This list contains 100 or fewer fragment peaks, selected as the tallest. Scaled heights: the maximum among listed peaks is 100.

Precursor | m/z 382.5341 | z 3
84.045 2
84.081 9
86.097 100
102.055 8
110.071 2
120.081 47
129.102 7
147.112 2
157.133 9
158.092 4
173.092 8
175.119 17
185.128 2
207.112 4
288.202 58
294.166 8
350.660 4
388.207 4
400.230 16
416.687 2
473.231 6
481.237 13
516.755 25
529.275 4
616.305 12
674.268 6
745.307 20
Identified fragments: 86.097 [imm(L/I)]; 288.202 [y2]; 516.755 [y9^2]; 175.119 [y1]; 481.237 [y8^2]; 157.133 [a2]; 388.207 [y6^2]; 158.092 [y1-17]; 185.128 [b2]
Candidates, best first:
#1 IAADTDRDIR - 0.98
Theoretical neutral mass: 1144.5836 Da
Mass error: -2.8 ppm
Intensity explained: 58%
Cleavages seen: 5 of 9
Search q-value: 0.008
Protein match: Transcriptional accessory protein (yhgF, Q88R88)
Position in protein: 664-673
Organism: Pseudomonas putida
Precursor neutral mass: 1144.580 Da

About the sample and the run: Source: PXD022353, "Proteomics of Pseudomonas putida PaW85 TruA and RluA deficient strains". The sample derives from Pseudomonas putida KT2440. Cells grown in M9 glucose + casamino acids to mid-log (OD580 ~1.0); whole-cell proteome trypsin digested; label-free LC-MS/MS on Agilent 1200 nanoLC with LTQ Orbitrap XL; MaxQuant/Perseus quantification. Conditions of this sample: strain: PaW85 (KT2440 isogenic); material: whole cells; genotype: wild type; medium: M9 glucose + casamino acids; time: mid-log phase. Peptides were generated by digestion with trypsin. MS instrument: LTQ Orbitrap XL.